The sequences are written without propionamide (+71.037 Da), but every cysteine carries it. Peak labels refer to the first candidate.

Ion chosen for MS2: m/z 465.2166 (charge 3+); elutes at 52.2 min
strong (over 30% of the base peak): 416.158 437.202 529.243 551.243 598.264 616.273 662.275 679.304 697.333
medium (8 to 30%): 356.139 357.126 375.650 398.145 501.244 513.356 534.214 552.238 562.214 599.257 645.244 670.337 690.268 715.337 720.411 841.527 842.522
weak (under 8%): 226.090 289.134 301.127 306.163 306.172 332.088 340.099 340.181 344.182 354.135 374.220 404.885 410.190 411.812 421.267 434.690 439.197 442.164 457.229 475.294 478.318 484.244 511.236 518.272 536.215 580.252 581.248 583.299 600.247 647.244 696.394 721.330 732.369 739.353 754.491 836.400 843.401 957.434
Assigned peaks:
y2 +MR 306.163
y3 +M 437.202
y4 +N 551.243
y5 +Q 679.304
b3 +DYH 416.158
b4 +I 529.243
b5 +S 616.273
b6 +V 715.337
b7 +Q 843.401
b8 +N 957.434
y2-NH3 289.134
y4-NH3 534.214
y5-NH3 662.275
b3-H2O 398.145
b4-H2O 511.236
b5-H2O 598.264
b6-H2O 697.333
a4 501.244
Plausible peptides:
* DYHISVQNMMR (99%)
Modified residues: none
Chemical formula: C58H92N18O18S2
Monoisotopic mass: 1392.6278 Da
Precursor error: +0.1 ppm
Bond coverage: 7 of 10
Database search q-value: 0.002
Source protein: ATP synthase peripheral stalk subunit b, mitochondrial (ATP5PB, P24539)
Species: Homo sapiens
Residues whose order the peaks leave open: D1-H3, M10-R11

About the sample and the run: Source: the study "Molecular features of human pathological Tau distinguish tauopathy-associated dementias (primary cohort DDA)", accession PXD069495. Species: Homo sapiens. Recorded for this sample: material: cerebral cortex; clinical group: Alzheimer disease; extract: sarkosyl-insoluble fraction. Peptides were generated by digestion with trypsin. Instrument: timsTOF Pro.